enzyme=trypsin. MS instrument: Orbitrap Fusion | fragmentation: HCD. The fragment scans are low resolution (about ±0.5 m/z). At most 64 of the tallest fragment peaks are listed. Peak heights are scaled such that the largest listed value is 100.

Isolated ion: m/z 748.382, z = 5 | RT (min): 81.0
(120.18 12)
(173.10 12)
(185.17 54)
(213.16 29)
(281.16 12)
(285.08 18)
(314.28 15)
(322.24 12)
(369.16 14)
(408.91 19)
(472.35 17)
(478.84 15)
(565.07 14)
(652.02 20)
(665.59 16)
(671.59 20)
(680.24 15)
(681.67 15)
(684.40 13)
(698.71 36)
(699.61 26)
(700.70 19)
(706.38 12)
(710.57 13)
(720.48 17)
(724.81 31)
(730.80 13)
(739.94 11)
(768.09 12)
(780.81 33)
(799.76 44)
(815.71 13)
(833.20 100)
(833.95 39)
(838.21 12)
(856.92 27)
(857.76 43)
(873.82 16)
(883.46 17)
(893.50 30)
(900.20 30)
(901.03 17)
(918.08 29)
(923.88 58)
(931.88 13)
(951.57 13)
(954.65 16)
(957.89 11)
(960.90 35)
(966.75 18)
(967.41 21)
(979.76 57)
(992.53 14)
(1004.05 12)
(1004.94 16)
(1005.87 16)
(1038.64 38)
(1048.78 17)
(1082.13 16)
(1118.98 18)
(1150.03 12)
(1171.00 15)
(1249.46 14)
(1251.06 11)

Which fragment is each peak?
838.21 y14(2+)
979.76 y17(2+) +PDA
780.81 y20(3+) +PFH
799.76 y21(3+) +G
833.20 y22(3+) +T
856.92 y23(3+) +A
900.20 y24(3+) +E
923.88 y25(3+) +A
966.75 y26(3+) +E
213.16 b2 +IV
314.28 b3 +T
883.46 b26(3+)
285.08 y2-18
185.17 a2
1249.46 y22(2+) or y10
120.18 Imm-F

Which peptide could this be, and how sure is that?
IVTALETLEAEATGPFHPDAPKEAGTFEKTPWQR
Chance of being right: 99%

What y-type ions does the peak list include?
y14, y17, y20, y21, y22, y23, y24, y25 and y26.

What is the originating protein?
coproporphyrinogen oxidase (hemF, A0A2N9AY61), residues 33 to 66.

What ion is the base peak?
m/z 833.20 = y22(3+); the last 22 residues (TGPFHPDAPKEAGTFEKTPWQR), charge 3+.

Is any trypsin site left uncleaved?
2, on the C-terminal side of K22 and K29.